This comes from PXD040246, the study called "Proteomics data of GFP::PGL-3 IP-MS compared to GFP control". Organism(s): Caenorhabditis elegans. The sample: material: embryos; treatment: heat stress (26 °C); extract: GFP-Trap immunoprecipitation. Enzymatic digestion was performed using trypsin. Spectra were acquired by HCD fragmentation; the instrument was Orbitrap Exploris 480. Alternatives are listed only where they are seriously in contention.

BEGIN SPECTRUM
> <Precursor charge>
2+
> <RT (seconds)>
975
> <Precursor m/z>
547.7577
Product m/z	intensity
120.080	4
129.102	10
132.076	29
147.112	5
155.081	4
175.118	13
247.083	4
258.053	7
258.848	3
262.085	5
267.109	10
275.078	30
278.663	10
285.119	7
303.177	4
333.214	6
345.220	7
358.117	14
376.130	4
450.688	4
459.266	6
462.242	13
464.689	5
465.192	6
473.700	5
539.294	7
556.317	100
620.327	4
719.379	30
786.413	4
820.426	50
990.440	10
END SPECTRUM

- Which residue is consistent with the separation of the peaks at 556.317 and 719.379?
  The distance between the peaks is 163.062, which fits the residue mass of tyrosine (Y), 163.063.

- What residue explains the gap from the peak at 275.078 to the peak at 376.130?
  Subtraction gives 101.052, which matches the residue mass of threonine (T) (101.048).

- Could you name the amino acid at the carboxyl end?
  Arginine, i.e. R.

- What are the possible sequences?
  - NC[+57.0215]TYPGVQR (very high, 99%)

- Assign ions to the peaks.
  175.118 (y1+); 303.177 (y2+); 459.266 (y4+); 556.317 (y5+); 278.663 (y5++); 719.379 (y6+); 820.426 (y7+); 275.078 (b2+); 376.130 (b3+); 539.294 (y5-NH3+); 258.053 (b2-NH3+); 358.117 (b3-H2O+); 247.083 (a2+); 155.081 (PG internal); 262.085 (C[+57.0215]T internal)